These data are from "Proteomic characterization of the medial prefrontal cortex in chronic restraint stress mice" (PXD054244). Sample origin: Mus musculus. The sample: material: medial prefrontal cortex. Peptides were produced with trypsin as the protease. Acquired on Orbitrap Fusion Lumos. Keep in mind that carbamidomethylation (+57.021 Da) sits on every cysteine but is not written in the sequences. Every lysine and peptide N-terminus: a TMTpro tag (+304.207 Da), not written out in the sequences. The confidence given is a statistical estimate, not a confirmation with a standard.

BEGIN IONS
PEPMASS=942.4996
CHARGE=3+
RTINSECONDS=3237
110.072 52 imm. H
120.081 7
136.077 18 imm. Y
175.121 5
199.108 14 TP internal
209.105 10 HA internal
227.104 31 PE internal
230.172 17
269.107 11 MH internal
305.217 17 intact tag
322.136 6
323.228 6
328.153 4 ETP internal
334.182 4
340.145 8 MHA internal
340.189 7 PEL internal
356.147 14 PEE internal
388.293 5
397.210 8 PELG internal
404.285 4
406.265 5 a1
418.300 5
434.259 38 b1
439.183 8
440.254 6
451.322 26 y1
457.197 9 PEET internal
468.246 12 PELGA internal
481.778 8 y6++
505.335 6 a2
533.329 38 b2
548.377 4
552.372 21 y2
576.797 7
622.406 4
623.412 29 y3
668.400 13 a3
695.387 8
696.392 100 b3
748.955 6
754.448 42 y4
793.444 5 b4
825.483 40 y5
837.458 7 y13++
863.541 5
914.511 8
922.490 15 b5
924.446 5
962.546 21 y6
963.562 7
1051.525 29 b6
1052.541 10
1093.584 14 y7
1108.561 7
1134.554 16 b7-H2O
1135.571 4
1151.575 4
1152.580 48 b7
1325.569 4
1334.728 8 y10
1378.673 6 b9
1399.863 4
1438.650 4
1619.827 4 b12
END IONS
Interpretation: EVYPEETPELGAIMHAMATK 0.99
Mods: only the fixed ones | Elemental formula: C113[13C]14H203N25[15N]4O38S2 | Mass error: +4.7 ppm | Intensity explained: 82% | Cleavages seen: 17 of 19 | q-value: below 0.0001 | Source protein: Glycosaminoglycan xylosylkinase (Fam20b, Q8VCS3) | Residues: 75-94 | Precursor neutral mass: 2824.477 Da | Residues the ladder does not order: P8-E9, G11-A12